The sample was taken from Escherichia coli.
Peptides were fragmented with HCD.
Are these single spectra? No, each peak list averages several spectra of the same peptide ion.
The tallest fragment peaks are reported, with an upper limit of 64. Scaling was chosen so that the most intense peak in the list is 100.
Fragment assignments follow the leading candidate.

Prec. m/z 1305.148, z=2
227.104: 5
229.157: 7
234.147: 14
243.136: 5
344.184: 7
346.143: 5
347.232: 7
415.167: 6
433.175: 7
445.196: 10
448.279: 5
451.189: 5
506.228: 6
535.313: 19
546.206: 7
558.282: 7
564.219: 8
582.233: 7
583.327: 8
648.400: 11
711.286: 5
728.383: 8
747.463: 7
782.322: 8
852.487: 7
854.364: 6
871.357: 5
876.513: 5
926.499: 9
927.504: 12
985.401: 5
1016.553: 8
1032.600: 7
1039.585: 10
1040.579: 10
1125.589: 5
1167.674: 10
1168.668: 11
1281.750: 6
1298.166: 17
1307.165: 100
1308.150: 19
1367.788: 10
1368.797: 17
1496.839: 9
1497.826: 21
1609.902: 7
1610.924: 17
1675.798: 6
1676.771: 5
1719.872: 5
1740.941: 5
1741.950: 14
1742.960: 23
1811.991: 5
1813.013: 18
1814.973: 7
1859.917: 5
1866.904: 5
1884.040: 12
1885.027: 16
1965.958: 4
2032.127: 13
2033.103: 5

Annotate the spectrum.
234.147  y2
346.143  b3
347.232  y3
415.167  b4-H2O
433.175  b4
448.279  y4
535.313  y5
546.206  b5-H2O
564.219  b5
648.400  y6
711.286  b6
747.463  y7
782.322  b7
876.513  y8
1039.585  y9
1040.579  y9 M+1
1167.674  y10
1168.668  y10 M+1
1367.788  y12
1496.839  y13
1609.902  y14

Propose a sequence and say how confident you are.
1) E(pyro)SFSMFAAM(ox)LESLKYEVISTLSK | high

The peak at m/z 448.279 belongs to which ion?
You are looking at y4 at m/z 448.279, which corresponds to the last 4 residues (TLSK), charge 1+.

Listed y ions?
y2, y3, y4, y5, y6, y7, y8, y9, y10, y12, y13 and y14.

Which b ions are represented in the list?
b3, b4, b5, b6 and b7.

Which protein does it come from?
Protein translocase subunit SecA (secA, P10408), residues 806 to 828.